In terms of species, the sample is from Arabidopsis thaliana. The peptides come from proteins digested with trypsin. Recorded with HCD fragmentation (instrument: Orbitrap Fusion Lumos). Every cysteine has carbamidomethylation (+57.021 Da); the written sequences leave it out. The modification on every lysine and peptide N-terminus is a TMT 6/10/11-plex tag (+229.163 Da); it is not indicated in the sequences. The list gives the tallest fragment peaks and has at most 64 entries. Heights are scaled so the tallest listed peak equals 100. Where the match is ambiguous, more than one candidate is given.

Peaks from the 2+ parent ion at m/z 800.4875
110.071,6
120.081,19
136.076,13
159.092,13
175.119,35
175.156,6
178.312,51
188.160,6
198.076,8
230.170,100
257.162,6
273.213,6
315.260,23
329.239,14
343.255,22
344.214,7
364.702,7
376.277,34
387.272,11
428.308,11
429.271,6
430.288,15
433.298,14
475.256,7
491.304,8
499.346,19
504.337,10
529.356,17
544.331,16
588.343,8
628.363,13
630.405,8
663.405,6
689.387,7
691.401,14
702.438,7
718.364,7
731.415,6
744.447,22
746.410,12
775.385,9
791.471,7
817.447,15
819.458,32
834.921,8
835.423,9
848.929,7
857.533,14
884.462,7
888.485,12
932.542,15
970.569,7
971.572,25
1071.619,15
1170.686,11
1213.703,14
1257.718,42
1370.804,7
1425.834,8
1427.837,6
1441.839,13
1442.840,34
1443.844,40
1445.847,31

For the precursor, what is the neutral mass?
By the relation M = (m/z − 1.00728) × 2, M is 1598.960 Da.

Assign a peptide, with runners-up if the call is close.
* ISVTNLNLEIVR [high]

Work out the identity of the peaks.
175.12 y1, 387.27 y3, 970.57 y8, 1071.62 y9, 1170.69 y10, 1257.72 y11, 343.26 b1, 430.29 b2, 529.36 b3, 630.41 b4, 744.45 b5, 857.53 b6, 971.57 b7, 1213.70 b9, 257.16 y2-NH3, 315.26 a1, 230.17 intact tag